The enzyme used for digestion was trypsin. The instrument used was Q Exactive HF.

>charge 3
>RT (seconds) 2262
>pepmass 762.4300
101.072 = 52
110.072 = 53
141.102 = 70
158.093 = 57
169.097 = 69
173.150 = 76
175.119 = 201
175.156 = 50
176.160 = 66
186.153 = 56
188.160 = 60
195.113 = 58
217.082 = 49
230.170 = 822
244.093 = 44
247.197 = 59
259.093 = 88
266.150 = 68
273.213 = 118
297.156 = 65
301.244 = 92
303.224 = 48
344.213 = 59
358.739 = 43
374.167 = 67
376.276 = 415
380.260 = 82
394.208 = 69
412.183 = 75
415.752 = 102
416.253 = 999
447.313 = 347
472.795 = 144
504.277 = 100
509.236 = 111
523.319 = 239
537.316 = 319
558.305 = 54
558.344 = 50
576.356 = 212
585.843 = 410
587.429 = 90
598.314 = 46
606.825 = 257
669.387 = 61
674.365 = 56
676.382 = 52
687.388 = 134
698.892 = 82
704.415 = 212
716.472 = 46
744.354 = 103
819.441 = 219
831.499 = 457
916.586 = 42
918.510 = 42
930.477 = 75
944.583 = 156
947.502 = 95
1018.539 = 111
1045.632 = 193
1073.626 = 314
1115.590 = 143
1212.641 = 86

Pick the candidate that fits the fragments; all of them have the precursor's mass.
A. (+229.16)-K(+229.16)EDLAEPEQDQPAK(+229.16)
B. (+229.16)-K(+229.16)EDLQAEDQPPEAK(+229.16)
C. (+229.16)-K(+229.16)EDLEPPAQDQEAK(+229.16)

The answer is (+229.16)-K(+229.16)EDLEPPAQDQEAK(+229.16), option C.

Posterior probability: 99%
Assignments: y1 +K(+229.16) at 376.28, y2 +A at 447.31, y3 +E at 576.36, y4 +Q at 704.42, y5 +D at 819.44, y6 +Q at 947.50, y7 +A at 1018.54, y8 +P at 1115.59, y9 +P at 1212.64, y9 2+ at 606.83, b1 +(+229.16)-K(+229.16) at 587.43, b2 +E at 716.47, b2 2+ at 358.74, b3 +D at 831.50, b3 2+ at 416.25, b4 +L at 944.58, b4 2+ at 472.80, b5 +E at 1073.63, b5 2+ at 537.32, b6 2+ +P at 585.84, y3-H2O at 558.34, y4-NH3 at 687.39, y6-NH3 at 930.48, y9-NH3 2+ at 598.31, a4 at 916.59, a5 at 1045.63, int(PA-CO) at 141.10, int(PA) at 169.10, int(PP) at 195.11, int(QD) at 244.09, int(PPA) at 266.15, int(PAQ) at 297.16, int(PPAQ) at 394.21, int(PAQD) at 412.18, int(PPAQD) at 509.24, imm Q at 101.07, cleaved tag at 230.17